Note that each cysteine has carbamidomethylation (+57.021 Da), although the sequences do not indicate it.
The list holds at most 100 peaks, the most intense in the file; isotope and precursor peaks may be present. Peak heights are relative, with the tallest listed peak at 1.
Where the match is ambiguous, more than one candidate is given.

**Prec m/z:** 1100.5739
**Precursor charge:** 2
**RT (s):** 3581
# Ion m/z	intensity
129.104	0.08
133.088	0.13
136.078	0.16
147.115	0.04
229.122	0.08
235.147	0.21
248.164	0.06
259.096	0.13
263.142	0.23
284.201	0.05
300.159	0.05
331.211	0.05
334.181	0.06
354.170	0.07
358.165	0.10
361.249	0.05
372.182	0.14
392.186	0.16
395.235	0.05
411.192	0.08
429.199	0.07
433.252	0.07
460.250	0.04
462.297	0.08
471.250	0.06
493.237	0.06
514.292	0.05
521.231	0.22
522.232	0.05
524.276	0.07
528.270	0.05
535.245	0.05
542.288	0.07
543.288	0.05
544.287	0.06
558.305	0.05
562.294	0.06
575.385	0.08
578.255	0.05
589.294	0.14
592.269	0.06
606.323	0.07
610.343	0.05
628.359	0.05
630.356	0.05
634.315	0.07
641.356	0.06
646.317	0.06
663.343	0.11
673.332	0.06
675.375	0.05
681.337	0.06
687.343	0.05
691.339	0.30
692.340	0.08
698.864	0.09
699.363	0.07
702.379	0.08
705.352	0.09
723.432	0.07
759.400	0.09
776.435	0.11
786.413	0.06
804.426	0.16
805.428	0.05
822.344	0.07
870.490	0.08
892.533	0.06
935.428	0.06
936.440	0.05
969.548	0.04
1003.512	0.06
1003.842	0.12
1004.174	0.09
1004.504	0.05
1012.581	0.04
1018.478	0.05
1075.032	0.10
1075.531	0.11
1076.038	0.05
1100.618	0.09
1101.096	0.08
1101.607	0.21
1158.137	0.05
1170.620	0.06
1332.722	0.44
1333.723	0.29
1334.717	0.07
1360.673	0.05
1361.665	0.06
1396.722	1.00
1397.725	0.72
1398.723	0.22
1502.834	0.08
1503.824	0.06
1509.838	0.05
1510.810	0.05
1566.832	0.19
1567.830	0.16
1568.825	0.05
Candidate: YVEELGLPEYDAM[+15.9949]VLTLTK
Conf.: almost certain
Alternatives: none close
Modified residues: oxidation on M13
Elemental formula: C100H158N20O33S
Monoisotopic mass: 2199.1021 Da
Mass error: +14.2 ppm
Explained intensity: 62%
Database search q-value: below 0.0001
Protein match: Aspartyl/glutamyl-tRNA(Asn/Gln) amidotransferase subunit B (gatB, A0A2R7ZYQ8)
Protein positions: 304-322
Organism: Carnobacterium divergens
Neutral mass: 2199.133 Da
Peak annotations: {"147.12": "y1", "248.16": "y2", "361.25": "y3", "462.30": "y4", "575.39": "y5", "892.53": "y8", "1170.62": "y10", "1396.72": "y12", "698.86": "y12^2", "1566.83": "y14", "263.14": "b2", "392.19": "b3", "521.23": "b4", "634.32": "b5", "691.34": "b6", "804.43": "b7", "129.10": "y1-H2O", "1332.72": "y12-CH4SO", "1502.83": "y14-CH4SO", "673.33": "b6-H2O", "786.41": "b7-H2O", "235.15": "a2", "493.24": "a4", "606.32": "a5", "663.34": "a6", "776.44": "a7", "284.20": "int. LGL", "300.16": "int. ELG", "354.17": "int. EEL-H2O", "358.17": "int. VEE", "372.18": "int. EEL", "471.25": "int. VEEL", "136.08": "imm Y", "522.23": "b4+i", "692.34": "b6+i", "699.36": "y12^2+i", "805.43": "b7+i", "1333.72": "y12-CH4SO+i", "1334.72": "y12-CH4SO+2i", "1397.73": "y12+i", "1398.72": "y12+2i", "1567.83": "y14+i", "1568.83": "y14+2i"}

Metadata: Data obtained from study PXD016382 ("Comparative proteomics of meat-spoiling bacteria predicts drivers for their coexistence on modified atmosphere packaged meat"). Recorded for this sample: material: bacterial cells; medium: meat simulation medium; time: exponential growth phase. Peptides were generated by digestion with trypsin. Run on Q Exactive HF-X, fragmented with HCD.